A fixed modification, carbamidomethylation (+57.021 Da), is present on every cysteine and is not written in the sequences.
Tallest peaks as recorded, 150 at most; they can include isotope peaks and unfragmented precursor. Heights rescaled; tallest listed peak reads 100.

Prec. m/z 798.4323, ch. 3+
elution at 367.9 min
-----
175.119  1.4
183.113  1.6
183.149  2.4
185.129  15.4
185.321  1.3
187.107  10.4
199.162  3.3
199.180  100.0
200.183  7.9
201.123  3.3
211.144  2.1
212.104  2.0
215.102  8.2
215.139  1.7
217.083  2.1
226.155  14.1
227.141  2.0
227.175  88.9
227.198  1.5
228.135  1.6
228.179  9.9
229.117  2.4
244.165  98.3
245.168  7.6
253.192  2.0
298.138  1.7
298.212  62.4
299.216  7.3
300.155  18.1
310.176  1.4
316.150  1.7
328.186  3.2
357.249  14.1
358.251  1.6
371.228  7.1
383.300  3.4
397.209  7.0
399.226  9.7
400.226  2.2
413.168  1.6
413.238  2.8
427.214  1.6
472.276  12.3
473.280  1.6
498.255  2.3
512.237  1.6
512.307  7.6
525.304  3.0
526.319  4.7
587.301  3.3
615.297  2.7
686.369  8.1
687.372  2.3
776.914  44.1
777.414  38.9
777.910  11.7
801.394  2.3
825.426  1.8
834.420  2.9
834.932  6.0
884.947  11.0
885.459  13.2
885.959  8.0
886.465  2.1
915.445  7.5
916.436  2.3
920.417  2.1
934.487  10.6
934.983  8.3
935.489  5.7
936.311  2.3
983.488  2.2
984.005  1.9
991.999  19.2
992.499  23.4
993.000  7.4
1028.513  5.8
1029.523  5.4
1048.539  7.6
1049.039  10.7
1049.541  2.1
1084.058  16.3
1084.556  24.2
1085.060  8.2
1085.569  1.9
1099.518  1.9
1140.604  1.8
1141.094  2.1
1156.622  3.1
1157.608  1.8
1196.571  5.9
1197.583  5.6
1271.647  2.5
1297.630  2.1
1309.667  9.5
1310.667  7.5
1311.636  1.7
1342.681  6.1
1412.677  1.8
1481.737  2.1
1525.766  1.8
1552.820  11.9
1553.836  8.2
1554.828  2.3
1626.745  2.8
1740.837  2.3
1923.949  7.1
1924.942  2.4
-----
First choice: ILAIDVTDPLADKINDVDDIPK
Match confidence: secure, 99%
Next best: none found
Modifications: none
Chemical formula: C106H177N25O37
Error: +0.6 ppm
Matched intensity: 85%
Cleavages seen: 18 of 21
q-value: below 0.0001
Observed mass: 2392.275 Da
Residues the ladder does not order: P9-L10, K13-I14, P21-K22
Assigned peaks: 244.165 = y2 +PK | 357.249 = y3 +I | 472.276 = y4 +D | 587.301 = y5 +D | 686.369 = y6 +V | 801.394 = y7 +D | 915.445 = y8 +N | 1156.622 = y10 +KI | 1271.647 = y11 +D | 1342.681 = y12 +A | 1552.820 = y14 +PL | 776.914 = y14^2 | 834.420 = y15^2 +D | 884.947 = y16^2 +T | 934.487 = y17^2 +V | 991.999 = y18^2 +D | 1048.539 = y19^2 +I | 1084.058 = y20^2 +A | 1140.604 = y21^2 +L | 227.175 = b2 +IL | 298.212 = b3 +A | 526.319 = b5 +ID | 226.155 = y2-H2O | 227.141 = y2-NH3 | 825.426 = y15-H2O^2 | 983.488 = y18-NH3^2 | 199.180 = a2 | 183.113 = internal VT-H2O | 183.149 = internal PL-CO | 185.129 = internal LA | 187.107 = internal DV-CO | 201.123 = internal VT | 211.144 = internal PL | 215.102 = internal DV | 217.083 = internal TD | 228.135 = internal IN | 229.117 = internal ID | 298.138 = internal DVT-H2O | 300.155 = internal AID | 316.150 = internal DVT | 328.186 = internal IDV | 397.209 = internal DPLA | 399.226 = internal AIDV | 413.238 = internal LAID | 525.304 = internal PLADK | 200.183 = a2 M+1 | 228.179 = b2 M+1 | 245.168 = y2 M+1 | 299.216 = b3 M+1 | 358.251 = y3 M+1 | 400.226 = internal AIDV M+1 | 473.280 = y4 M+1 | 687.372 = y6 M+1 | 777.414 = y14^2 M+1 | 777.910 = y14^2 M+2 | 934.983 = y17^2 M+1 | 935.489 = y17^2 M+2 | 992.499 = y18^2 M+1 | 993.000 = y18^2 M+2 | 1049.039 = y19^2 M+1 | 1049.541 = y19^2 M+2 | 1084.556 = y20^2 M+1 | 1085.060 = y20^2 M+2 | 1085.569 = y20^2 M+3 | 1553.836 = y14 M+1 | 1554.828 = y14 M+2

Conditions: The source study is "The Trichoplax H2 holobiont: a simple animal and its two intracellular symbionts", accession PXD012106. The sample is from Trichoplax sp. H2. Recorded for this sample: material: whole animals. The peptides result from digestion with trypsin. Which instrument and fragmentation? Q Exactive and HCD.